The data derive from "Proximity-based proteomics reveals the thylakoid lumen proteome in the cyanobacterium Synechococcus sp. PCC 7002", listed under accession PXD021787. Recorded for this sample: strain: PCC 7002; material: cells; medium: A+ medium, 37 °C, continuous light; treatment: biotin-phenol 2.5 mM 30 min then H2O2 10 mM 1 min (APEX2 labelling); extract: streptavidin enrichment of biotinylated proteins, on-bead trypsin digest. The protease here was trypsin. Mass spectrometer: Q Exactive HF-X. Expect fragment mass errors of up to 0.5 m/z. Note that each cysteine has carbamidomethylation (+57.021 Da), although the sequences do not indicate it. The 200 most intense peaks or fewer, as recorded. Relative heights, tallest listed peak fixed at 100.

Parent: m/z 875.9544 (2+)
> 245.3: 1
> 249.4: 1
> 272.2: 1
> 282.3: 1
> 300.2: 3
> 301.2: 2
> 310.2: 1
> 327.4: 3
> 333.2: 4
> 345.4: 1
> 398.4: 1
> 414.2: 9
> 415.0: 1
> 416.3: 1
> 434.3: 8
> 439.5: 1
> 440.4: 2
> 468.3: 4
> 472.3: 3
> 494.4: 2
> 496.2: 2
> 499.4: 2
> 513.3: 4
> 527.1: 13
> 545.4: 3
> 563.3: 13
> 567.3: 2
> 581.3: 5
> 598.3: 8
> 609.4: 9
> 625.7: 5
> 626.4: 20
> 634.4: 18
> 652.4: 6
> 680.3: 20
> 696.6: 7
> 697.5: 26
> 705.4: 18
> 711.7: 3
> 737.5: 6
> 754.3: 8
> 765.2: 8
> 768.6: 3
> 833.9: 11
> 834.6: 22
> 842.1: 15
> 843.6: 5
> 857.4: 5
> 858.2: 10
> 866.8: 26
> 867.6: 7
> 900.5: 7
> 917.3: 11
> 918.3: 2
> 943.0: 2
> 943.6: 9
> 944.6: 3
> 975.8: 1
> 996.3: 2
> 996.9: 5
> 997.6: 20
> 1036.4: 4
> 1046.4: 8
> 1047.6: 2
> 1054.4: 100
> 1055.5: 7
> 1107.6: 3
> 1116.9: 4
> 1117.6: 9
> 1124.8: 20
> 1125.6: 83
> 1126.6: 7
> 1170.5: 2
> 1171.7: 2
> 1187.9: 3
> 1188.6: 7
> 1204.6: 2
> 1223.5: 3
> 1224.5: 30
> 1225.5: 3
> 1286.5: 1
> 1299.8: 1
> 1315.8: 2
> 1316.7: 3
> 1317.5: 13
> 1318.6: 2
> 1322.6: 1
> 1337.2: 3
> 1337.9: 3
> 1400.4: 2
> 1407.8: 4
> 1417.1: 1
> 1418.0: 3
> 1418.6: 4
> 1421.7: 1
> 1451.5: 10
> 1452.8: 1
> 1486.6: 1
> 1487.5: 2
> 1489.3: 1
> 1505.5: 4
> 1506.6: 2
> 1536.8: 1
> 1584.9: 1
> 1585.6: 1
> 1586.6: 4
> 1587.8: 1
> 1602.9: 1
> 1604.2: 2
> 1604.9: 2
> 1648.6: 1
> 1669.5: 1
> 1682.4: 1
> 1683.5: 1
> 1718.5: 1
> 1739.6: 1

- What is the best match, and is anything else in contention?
  IWNLVAGYEAAETSVK
Match confidence: 0.99

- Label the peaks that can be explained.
  b2 (300.2), y3 (333.2), b3 (414.2), b3 13C (415.0), y4 (434.3), b4 (527.1), y5-18 (545.4), y5 (563.3), a5 (598.3), b5-17 (609.4), b5 (626.4), y6 (634.4), b6-17 (680.3), b6 (697.5), y7 (705.4), b7-17 (737.5), b7 (754.3), y8 (834.6), precursor-18(2+) (866.8), b8-17 (900.5), b8 (917.3), b8 13C (918.3), y9 (997.6), y10-18 (1036.4), b9 (1046.4), b9 13C (1047.6), y10 (1054.4), y10 13C (1055.5), y11-18 (1107.6), b10 (1117.6), y11 (1125.6), y11 13C (1126.6), b11 (1188.6), y12 (1224.5), y12 13C (1225.5), b12 (1317.5), b12 13C (1318.6), y13 (1337.9), b13 (1418.6), y14 (1451.5)

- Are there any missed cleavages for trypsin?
  It has none.